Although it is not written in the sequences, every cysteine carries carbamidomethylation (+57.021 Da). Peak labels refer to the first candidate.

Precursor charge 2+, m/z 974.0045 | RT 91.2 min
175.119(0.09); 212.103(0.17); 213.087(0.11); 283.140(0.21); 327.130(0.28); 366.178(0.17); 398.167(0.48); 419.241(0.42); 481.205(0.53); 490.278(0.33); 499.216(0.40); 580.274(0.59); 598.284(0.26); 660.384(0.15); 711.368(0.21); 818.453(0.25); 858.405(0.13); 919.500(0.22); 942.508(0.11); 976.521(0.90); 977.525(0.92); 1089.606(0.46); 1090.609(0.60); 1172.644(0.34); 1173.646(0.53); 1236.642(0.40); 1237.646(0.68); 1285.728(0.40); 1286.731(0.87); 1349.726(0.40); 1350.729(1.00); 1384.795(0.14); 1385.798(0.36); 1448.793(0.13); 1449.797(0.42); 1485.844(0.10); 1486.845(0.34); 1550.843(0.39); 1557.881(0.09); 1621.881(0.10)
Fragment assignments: y1 175.119 | y3 419.241 | y4 490.278 | y6 660.384 | y8 818.453 | y9 919.500 | y10 976.521 | y11 1089.606 | y12 1236.642 | y13 1349.726 | y14 1448.793 | b2 213.087 | b3 327.130 | b4 398.167 | b5 499.216 | b6 598.284 | b7 711.368 | b8 858.405 | y12-CH4SO 1172.644 | y13-CH4SO 1285.728 | y14-CH4SO 1384.795 | y15-CH4SO 1485.844 | b5-H2O 481.205 | b6-H2O 580.274 | internal PN 212.103 | internal PNA 283.140 | y10 iso1 977.525 | y11 iso1 1090.609
Best match: DPNATVIM(ox)LGTGTGIAPFR
Estimated confidence: very strong, 99%
Chemical formula: C85H139N23O27S
Monoisotopic mass: 1945.9931 Da
Precursor error: +0.7 ppm
Matched intensity: 66%
Bonds covered: 14 of 18
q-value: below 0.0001
Order not fixed by the main ion series: D1-P2, G12-T13, G14-I15, P17-F18

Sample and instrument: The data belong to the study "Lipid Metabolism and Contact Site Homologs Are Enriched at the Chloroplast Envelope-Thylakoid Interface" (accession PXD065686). Sampled organism(s): Lathyrus oleraceus. Recorded for this sample: material: chloroplast membrane fraction; extract: sucrose gradient membrane fraction, in-gel tryptic digest. Proteins were digested with trypsin. Run on Orbitrap Eclipse.